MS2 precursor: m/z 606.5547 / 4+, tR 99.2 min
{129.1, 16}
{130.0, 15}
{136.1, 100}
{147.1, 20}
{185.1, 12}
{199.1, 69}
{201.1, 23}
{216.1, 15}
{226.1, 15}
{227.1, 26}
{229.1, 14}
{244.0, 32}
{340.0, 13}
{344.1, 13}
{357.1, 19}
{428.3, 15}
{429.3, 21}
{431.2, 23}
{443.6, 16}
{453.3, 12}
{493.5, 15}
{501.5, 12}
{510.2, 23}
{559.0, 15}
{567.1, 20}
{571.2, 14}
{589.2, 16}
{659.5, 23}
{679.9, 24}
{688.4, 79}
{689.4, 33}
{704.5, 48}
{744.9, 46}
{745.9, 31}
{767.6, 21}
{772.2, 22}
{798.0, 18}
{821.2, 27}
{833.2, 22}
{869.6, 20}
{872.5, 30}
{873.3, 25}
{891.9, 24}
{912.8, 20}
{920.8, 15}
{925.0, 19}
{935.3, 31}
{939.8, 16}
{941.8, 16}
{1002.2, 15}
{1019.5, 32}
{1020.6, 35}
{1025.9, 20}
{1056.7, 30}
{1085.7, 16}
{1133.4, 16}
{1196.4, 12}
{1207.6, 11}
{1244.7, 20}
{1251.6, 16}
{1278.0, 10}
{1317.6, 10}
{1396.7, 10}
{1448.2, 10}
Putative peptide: LLSDLDDYLNELWEDKEGKK (high, 99%)
Calculated mass: 2422.1904 Da
Error: -0.3 ppm
Intensity explained: 40%
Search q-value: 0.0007
Observed mass: 2422.190 Da
Residues whose order the peaks leave open: S3-D4, N10-L12, K16-K19
Fragment matches: {"147.1": "y1", "589.2": "y5", "704.5": "y6", "833.2": "y7", "1019.5": "y8", "510.2": "y8^2", "688.4": "y11^2", "744.9": "y12^2", "941.8": "y15^2", "227.1": "b2", "429.3": "b4", "772.2": "b7", "935.3": "b8", "129.1": "y1-H2O", "199.1": "a2", "136.1": "imm Y"}

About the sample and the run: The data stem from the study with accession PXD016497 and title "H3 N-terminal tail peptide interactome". The sample comes from Xenopus laevis. The sample: material: egg extract; extract: biotinylated H3.3 N-terminal tail peptide pull-down, streptavidin beads. Enzymatic digestion was performed using trypsin. Acquisition details: instrument Orbitrap Fusion, fragmentation HCD. Fragment m/z values are accurate only to about 0.5.